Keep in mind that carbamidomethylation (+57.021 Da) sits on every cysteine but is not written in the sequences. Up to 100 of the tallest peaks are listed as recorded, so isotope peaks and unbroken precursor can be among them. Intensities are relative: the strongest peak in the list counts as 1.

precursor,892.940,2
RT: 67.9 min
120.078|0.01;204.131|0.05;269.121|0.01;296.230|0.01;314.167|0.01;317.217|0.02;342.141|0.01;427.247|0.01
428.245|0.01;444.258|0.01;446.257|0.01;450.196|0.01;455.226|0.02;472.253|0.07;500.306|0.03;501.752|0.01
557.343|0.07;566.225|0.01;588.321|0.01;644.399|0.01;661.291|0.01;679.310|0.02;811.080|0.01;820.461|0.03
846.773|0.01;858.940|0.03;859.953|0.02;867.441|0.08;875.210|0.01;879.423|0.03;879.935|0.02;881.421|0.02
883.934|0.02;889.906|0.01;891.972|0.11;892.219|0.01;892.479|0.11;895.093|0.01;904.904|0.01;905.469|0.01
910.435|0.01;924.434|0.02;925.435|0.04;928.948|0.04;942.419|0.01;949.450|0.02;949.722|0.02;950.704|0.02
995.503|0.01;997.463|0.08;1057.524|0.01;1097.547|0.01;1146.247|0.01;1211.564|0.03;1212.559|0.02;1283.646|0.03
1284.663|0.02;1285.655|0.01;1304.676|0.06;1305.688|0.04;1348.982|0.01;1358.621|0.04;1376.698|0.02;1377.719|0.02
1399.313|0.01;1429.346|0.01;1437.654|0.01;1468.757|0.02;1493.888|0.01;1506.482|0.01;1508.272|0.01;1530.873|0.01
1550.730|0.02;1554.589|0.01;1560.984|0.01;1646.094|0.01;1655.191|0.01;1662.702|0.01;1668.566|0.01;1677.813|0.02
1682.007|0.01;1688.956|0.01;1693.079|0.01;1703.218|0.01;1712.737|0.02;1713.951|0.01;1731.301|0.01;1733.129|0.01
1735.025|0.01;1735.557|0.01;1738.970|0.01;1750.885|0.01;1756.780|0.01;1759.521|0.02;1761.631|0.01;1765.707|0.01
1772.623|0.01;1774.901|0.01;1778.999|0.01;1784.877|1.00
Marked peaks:
997.463,y9
1211.564,y11 +DV
1358.621,y12 +F
314.167,b3 +VVD
427.247,b4 +L
883.934,parent-H2O++
1784.877,parent
1212.559,y11 iso1
Peptide call: VVDLFDVGYTDESGLR
Estimated probability: 0.90
Modifications: none | Formula: C79H121N19O28 | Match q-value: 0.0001 | Protein: Peptide chain release factor subunit 1 (prf1, A0A1N5VGS6) | Location: 245-260 | Organism: Cuniculiplasma divulgatum | Measured neutral mass: 1783.865 Da | Order not shown by the fragments: V1-D3, D6-V7, G8-R16

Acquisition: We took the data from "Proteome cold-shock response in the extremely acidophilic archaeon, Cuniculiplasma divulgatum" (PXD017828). The sample material stems from Cuniculiplasma divulgatum. The sample was digested using trypsin.